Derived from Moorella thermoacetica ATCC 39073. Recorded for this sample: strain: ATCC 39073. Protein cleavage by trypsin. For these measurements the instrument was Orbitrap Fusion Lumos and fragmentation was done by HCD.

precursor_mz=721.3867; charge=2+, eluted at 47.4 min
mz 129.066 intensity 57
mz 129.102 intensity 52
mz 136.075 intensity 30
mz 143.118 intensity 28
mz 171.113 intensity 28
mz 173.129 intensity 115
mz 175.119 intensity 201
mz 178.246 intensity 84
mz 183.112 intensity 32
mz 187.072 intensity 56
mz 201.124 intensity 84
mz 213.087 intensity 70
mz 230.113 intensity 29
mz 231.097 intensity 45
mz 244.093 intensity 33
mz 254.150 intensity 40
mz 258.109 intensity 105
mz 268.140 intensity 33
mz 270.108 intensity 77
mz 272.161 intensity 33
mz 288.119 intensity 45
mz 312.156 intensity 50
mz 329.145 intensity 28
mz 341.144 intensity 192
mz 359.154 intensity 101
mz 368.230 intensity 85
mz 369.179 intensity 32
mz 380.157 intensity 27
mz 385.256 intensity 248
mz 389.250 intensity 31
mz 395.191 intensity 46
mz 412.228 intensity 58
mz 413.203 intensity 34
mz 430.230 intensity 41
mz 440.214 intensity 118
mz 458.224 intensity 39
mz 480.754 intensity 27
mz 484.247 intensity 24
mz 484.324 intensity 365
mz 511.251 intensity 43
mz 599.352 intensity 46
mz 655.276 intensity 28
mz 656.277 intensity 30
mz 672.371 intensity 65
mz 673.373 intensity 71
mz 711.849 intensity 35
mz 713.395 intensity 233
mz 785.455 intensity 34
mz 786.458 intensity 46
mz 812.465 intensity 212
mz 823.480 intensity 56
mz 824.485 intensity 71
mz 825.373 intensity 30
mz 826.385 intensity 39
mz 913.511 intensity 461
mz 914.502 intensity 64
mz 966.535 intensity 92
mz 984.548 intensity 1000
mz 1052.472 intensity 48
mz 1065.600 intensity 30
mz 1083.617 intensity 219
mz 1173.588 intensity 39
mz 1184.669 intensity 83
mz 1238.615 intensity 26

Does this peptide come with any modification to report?
Nope.

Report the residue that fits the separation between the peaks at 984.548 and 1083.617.
The spacing comes out at 99.069. That corresponds to valine (V), residue mass 99.068.

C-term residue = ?
Arginine, written R.

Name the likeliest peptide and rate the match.
AGETVATVNDVPLR 99%

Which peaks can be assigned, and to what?
  984.55 y9
  913.51 y8
  484.32 y4
  385.26 y3
  713.40 y6
  1083.62 y10
  812.47 y7
  175.12 y1
  341.14 b4-H2O
  440.21 b5-H2O
  173.13 internal TV-CO
  258.11 b3
  359.15 b4
  966.54 y9-H2O
  368.23 y3-NH3
  201.12 internal TV
  1184.67 y11
  270.11 internal GET-H2O
  213.09 internal ET-H2O
  129.07 b2
  187.07 internal GE
  312.16 internal DVP
  599.35 y5
  231.10 internal ET
  288.12 internal GET
  511.25 b6-H2O
  430.23 a5
  254.15 internal TVA-H2O
  458.22 b5
  272.16 internal TVA
  183.11 internal TV-H2O
  1065.60 y10-H2O
  230.11 a3
  143.12 internal VA-CO
  171.11 internal VA
  329.15 internal VND